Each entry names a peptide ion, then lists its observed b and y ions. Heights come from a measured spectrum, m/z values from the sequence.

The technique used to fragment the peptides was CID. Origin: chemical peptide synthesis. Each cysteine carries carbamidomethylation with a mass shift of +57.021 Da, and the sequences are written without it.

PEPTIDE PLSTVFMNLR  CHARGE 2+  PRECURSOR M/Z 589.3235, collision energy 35
175.119 = 1 [y1]
211.144 = 14 [b2]
288.203 = 4 [y2]
298.176 = 12 [b3]
399.224 = 7 [b4]
402.246 = 10 [y3]
484.255 = 1 [y8 2+]
498.292 = 25 [b5]
533.286 = 19 [y4]
540.797 = 2 [y9 2+]
645.361 = 9 [b6]
680.355 = 99 [y5]
776.401 = 4 [b7]
779.423 = 25 [y6]
880.471 = 21 [y7]
890.444 = 2 [b8]
967.503 = 100 [y8]
1003.528 = 2 [b9]
1080.587 = 7 [y9]

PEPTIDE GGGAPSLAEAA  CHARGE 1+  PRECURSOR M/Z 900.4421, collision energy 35
427.194 = 2 [b6]
474.256 = 1 [y5]
540.278 = 15 [b7]
611.315 = 23 [b8]
658.341 = 70 [y7]
729.378 = 4 [y8]
740.357 = 54 [b9]
786.399 = 4 [y9]
811.394 = 100 [b10]

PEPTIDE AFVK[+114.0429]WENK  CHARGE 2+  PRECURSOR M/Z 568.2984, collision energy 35
219.113 = 26 [b2]
261.156 = 25 [y2]
288.642 = 1 [y4 2+]
318.181 = 13 [b3]
373.703 = 1 [b5 2+]
390.198 = 15 [y3]
409.711 = 4 [y5 2+]
438.224 = 3 [b6 2+]
459.246 = 84 [y6 2+]
495.246 = 5 [b7 2+]
532.780 = 21 [y7 2+]
560.319 = 100 [b4]
576.278 = 39 [y4]
746.398 = 19 [b5]
818.416 = 66 [y5]
875.441 = 27 [b6]
917.484 = 32 [y6]
989.484 = 15 [b7]

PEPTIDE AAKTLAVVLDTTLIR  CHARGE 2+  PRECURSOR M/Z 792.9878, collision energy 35
271.176 = 3 [b3]
288.203 = 2 [y2]
372.224 = 6 [b4]
401.287 = 6 [y3]
485.308 = 17 [b5]
502.335 = 9 [y4]
556.345 = 24 [b6]
603.382 = 27 [y5]
655.414 = 41 [b7]
657.903 = 5 [y12 2+]
718.409 = 50 [y6]
721.951 = 25 [y13 2+]
754.482 = 34 [b8]
757.469 = 3 [y14 2+]
831.493 = 65 [y7]
867.566 = 33 [b9]
930.562 = 100 [y8]
982.593 = 16 [b10]
1029.630 = 68 [y9]
1083.641 = 6 [b11]
1100.667 = 68 [y10]
1184.688 = 4 [b12]
1213.751 = 31 [y11]
1297.773 = 8 [b13]
1314.799 = 28 [y12]
1410.857 = 9 [b14]